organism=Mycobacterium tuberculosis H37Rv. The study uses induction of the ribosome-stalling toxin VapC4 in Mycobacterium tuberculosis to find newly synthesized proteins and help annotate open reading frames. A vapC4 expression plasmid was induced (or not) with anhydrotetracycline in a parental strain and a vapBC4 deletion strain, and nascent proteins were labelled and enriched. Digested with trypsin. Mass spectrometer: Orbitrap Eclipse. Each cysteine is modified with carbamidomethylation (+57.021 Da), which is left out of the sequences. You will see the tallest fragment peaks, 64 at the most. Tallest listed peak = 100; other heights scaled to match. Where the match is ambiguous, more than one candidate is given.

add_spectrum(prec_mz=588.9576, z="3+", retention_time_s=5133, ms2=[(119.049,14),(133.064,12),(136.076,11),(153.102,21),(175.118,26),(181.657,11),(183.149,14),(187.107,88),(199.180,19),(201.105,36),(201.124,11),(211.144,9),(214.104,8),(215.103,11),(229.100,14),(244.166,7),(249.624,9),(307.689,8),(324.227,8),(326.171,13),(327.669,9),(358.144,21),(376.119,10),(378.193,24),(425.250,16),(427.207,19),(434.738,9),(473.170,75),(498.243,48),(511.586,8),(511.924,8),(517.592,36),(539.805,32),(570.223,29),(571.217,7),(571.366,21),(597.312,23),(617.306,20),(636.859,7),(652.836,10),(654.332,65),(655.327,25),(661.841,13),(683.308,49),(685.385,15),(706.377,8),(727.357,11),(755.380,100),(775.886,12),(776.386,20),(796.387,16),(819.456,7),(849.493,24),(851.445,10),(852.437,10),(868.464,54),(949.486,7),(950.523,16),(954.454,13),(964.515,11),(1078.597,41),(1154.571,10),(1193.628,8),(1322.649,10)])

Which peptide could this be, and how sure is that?
DVPMEDPILTGVAHDR, probability 99%

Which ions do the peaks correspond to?
y1 175.118 | y3 427.207 | y3++ 214.104 | y4 498.243 | y4++ 249.624 | y5 597.312 | y6 654.332 | y6++ 327.669 | y7 755.380 | y7++ 378.193 | y8 868.464 | y8++ 434.738 | y10 1078.597 | y10++ 539.805 | y11 1193.628 | y12++ 661.841 | y13++ 727.357 | y14++ 775.886 | y14+++ 517.592 | b2 215.103 | y8-NH3 851.445 | y9-NH3 964.515 | y12-H2O++ 652.836 | a2 187.107 | int PI-CO 183.149 | int PM-CO 201.105 | int PI 211.144 | int PM 229.100 | int PIL 324.227 | int DPI 326.171 | int PME 358.144 | int MED 376.119 | int PMED 473.170 | int PMEDP 570.223 | int PMEDPI 683.308 | y14++ 13C 776.386